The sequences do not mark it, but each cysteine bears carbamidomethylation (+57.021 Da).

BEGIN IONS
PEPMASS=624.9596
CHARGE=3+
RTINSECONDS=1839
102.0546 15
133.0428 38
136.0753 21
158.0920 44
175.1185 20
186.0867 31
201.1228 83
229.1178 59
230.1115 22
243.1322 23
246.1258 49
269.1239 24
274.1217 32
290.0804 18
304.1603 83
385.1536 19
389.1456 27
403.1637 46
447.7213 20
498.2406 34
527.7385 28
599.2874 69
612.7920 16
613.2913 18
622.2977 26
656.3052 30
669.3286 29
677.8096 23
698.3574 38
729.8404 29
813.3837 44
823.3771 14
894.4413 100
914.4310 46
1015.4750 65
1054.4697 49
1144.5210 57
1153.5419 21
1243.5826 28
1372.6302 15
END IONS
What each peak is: 175.1185 is y1; 304.1603 is y2; 669.3286 is y5; 894.4413 is y7; 447.7213 is y7^2; 1054.4697 is y8; 527.7385 is y8^2; 1153.5419 is y9; 612.7920 is y10^2; 656.3052 is y11^2; 729.8404 is y12^2; 186.0867 is b2; 269.1239 is b3-18; 158.0920 is a2; 102.0546 is imm E; 133.0428 is imm C(cam); 613.2913 is y10^2 M+1
Matches:
- NATQFSAVCPQHLDER (prob. 99%)
Calculated monoisotopic mass: 1871.8584 Da
Error: -0.8 ppm
Intensity explained: 41%
Cleavages seen: 10 of 15
Precursor neutral mass: 1871.857 Da
Order taken from the database: N1-A2, T3-Q4, P10-Q11, H12-D14
Looks chimeric with: VECLEVETTDVTGHER, charge 3, m/z 625.29; its peaks: 229.1178 is b2; 389.1456 is b3; 498.2406 is y4; 599.2874 is y5; 698.3574 is y6; 813.3837 is y7; 914.4310 is y8; 1015.4750 is y9; 1144.5210 is y10; 1243.5826 is y11; 1372.6302 is y12

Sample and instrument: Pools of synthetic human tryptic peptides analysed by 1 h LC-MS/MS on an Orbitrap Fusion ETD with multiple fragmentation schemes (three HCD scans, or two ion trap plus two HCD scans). Recorded for this sample: run type: standard. MS/MS fragmentation: HCD. These are synthetic peptides, not a digest.